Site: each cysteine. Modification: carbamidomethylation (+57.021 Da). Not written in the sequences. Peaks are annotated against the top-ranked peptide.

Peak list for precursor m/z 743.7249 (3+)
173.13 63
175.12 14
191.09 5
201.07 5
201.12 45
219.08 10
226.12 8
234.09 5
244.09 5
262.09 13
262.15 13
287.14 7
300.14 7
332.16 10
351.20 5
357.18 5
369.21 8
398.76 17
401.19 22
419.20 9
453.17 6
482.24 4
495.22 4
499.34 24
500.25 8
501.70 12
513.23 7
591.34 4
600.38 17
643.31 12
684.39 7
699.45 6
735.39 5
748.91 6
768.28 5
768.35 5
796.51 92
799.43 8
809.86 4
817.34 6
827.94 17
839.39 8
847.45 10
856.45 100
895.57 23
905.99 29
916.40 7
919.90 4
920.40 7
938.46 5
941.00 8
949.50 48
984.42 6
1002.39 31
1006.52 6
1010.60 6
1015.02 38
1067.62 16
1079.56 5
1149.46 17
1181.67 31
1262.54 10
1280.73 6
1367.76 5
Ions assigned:
173.13: a2
175.12: y1
191.09: int. MS-28
201.07: int. MS-18
201.12: b2
219.08: int. MS
332.16: b3
398.76: y7(2+)
401.19: b4-18
419.20: b4
499.34: y4
500.25: b5-18
591.34: y11(2+)
600.38: y5
684.39: y13(2+)
699.45: y6
748.91: y14(2+)
796.51: y7
799.43: y15(2+)
827.94: y16(2+)
847.45: y17-18(2+)
856.45: y17(2+)
895.57: y8
905.99: y18(2+)
941.00: y19-17(2+)
949.50: y19(2+)
1006.52: y20-17(2+)
1010.60: y9
1015.02: y20(2+)
1067.62: y10
1181.67: y11
1280.73: y12
1367.76: y13
Best candidate: SLMSVGGTESVNGDVPVTPVKR
Assignment confidence: 0.99
Elemental formula: C94H161N27O33S
Calculated monoisotopic mass: 2228.1471 Da
Precursor mass error: +2.6 ppm
Intensity explained: 74%
Bonds covered: 18 of 21
Taxon: Cricetulus griseus
Observed mass: 2228.153 Da
Order not shown by the fragments: S1-L2, P19-K21

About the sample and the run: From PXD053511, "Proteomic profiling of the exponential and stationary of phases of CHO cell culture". The specimen is from Cricetulus griseus. Cells treated briefly with cycloheximide, pelleted, RIPA lysis with sonication, semi-automated SP3 tryptic digestion; nano-LC C18 (50 cm PepMap) 140 min gradient, Orbitrap Eclipse positive-mode DDA with HCD, Orbitrap MS2. Digest: trypsin. Spectra from Orbitrap Eclipse, fragmentation method HCD.